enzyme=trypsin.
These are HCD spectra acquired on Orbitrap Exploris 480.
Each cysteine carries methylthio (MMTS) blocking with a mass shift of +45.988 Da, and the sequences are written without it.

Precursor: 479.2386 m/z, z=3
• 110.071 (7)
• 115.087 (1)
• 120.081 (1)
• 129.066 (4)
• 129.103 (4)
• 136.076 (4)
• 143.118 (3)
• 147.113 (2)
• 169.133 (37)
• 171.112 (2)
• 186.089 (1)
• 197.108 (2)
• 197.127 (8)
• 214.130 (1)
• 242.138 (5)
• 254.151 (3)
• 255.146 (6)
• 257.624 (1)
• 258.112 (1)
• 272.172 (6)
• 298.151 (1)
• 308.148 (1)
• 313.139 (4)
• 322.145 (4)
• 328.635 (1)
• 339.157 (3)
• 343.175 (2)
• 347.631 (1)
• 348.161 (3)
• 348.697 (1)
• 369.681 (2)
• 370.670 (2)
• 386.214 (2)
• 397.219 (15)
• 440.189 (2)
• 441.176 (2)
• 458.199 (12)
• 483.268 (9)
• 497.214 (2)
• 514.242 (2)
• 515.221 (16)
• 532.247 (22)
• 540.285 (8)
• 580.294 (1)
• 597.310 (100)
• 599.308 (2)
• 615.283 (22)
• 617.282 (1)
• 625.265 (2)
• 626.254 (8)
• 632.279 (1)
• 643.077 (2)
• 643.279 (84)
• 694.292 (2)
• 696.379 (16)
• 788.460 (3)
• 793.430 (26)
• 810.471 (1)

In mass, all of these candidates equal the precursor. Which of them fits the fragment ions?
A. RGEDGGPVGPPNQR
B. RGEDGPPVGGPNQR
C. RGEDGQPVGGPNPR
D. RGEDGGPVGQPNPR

Answer: C, RGEDGQPVGGPNPR. Matched b and y ions per candidate: 5 for A, 5 for B, 18 for C and 9 for D.

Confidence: 99%
Peak assignments: 272.172 [y(2)], 386.214 [y(3)], 483.268 [y(4)], 242.138 [y(4)(2+)], 540.285 [y(5)], 597.310 [y(6)], 696.379 [y(7)], 348.697 [y(7)(2+)], 793.430 [y(8)], 397.219 [y(8)(2+)], 214.130 [b(2)], 343.175 [b(3)], 458.199 [b(4)], 515.221 [b(5)], 258.112 [b(5)(2+)], 643.279 [b(6)], 322.145 [b(6)(2+)], 370.670 [b(7)(2+)], 255.146 [y(2)-NH3], 440.189 [b(4)-H2O], 441.176 [b(4)-NH3], 497.214 [b(5)-H2O], 625.265 [b(6)-H2O], 626.254 [b(6)-NH3], 313.139 [b(6)-H2O(2+)], 615.283 [a(6)], 169.133 [int PV-CO], 186.089 [int GQ], 197.127 [int PV], 254.151 [int PVG]